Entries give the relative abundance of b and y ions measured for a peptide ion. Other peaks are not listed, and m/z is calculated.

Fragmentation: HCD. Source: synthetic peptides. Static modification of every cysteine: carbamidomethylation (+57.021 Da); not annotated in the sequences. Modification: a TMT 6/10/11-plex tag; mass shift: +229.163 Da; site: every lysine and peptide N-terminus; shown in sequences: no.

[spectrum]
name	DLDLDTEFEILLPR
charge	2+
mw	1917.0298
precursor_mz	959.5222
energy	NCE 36
m/z|intensità|assegnazione
175.119|35|y1
272.172|43|y2
345.197|80|b1
385.256|14|y3
458.281|23|b2
498.340|11|y4
573.308|100|b3
611.424|35|y5
686.392|17|b4
740.466|8|y6
801.419|57|b5
887.535|25|y7
902.467|11|b6
1016.578|6|y8
1031.509|39|b7
1117.625|41|y9
1178.578|7|b8
1232.652|14|y10
1307.620|25|b9
1345.736|24|y11
1420.704|8|b10
1460.763|7|y12
1573.847|7|y13

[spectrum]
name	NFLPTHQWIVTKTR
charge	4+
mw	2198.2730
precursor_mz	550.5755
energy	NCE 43
m/z|intensità|assegnazione
175.119|17|y1
276.167|3|y2
317.216|2|y3^2
344.213|61|b1
367.740|5|y4^2
417.274|11|y5^2
466.612|3|y9^3
470.266|4|b6^2
473.816|20|y6^2
491.282|100|b2
534.295|5|b7^2
566.856|28|y7^2
604.366|57|b3
630.885|16|y8^2
633.424|2|y3
699.414|5|y9^2
701.418|3|b4
734.472|5|y4
749.938|2|y10^2
798.465|3|y11^2
802.466|12|b5
833.541|8|y5
946.625|6|y6
1132.704|5|y7
1260.763|2|y8

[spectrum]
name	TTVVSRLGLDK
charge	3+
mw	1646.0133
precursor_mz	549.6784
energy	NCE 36
m/z|intensità|assegnazione
331.218|23|b1
376.276|92|y1
432.266|15|b2
437.271|46|b6^2
491.303|54|y2
558.851|15|y8^2
604.387|15|y3
608.385|15|y9^2
630.402|46|b4
636.380|100|b10^2
658.909|38|y10^2
661.408|62|y4
774.492|38|y5

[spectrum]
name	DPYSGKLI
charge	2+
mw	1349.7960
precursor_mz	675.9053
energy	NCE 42
m/z|intensità|assegnazione
345.197|100|b1
442.250|6|b2
553.816|8|b6^2
602.444|4|y3
605.313|10|b3
610.358|2|b7^2
659.465|10|y4
692.345|5|b4
746.497|14|y5
749.367|4|b5
909.561|5|y6
1006.613|29|y7

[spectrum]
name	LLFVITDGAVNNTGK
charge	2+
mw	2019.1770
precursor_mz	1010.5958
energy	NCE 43
m/z|intensità|assegnazione
343.254|100|b1
376.276|14|y1
433.297|27|y2
456.338|86|b2
534.345|16|y3
603.407|88|b3
648.388|12|y4
702.475|40|b4
762.431|14|y5
815.559|10|b5
861.499|4|y6
916.607|4|b6
932.536|2|y7
989.558|10|y8
1031.634|5|b7
1088.655|4|b8
1104.585|3|y9
1159.692|4|b9
1205.632|4|y10
1318.716|3|y11

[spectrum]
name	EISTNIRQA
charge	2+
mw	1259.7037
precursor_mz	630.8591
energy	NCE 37
m/z|intensità|assegnazione
218.114|18|y2
359.213|82|b1
374.215|9|y3
472.297|36|b2
487.299|9|y4
522.306|100|b7^2
559.329|27|b3
586.335|18|b8^2
601.342|18|y5
660.377|27|b4
702.389|9|y6
774.419|82|b5
789.421|36|y7
887.504|27|b6
902.505|45|y8